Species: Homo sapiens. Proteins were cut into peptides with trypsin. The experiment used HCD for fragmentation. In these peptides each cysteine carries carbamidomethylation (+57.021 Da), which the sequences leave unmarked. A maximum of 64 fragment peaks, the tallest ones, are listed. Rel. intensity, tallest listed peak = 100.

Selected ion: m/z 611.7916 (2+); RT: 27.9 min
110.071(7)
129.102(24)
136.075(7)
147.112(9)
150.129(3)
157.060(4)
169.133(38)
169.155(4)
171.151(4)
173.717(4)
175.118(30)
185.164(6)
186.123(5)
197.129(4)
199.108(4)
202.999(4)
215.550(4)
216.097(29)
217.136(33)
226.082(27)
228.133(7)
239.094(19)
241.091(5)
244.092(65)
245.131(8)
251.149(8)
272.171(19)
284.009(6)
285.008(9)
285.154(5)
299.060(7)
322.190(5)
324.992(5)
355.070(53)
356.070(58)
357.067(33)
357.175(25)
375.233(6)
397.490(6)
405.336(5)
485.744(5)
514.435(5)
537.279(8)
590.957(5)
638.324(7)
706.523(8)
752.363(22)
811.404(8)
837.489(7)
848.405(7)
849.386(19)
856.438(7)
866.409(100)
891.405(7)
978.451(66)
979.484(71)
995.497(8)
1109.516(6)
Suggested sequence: NEINNTNTFR
Confidence in the match: 99%
Mods: none
Chemical formula: C50H79N17O19
Calculated monoisotopic mass: 1221.5738 Da
Precursor error: -4.2 ppm
Explained intensity: 43%
Source protein: Jouberin (AHI1, Q8N157)
Species: Homo sapiens
Precursor neutral mass: 1221.569 Da
Stretches of unproven order: N1-E2, N7-T8
Peak assignments:
175.12: y1
216.10: a2
226.08: b2-H2O
228.13: internal IN
244.09: b2
322.19: y2
357.18: b3
537.28: y4
638.32: y5
752.36: y6
848.41: y7-H2O
849.39: y7-NH3
866.41: y7
979.48: y8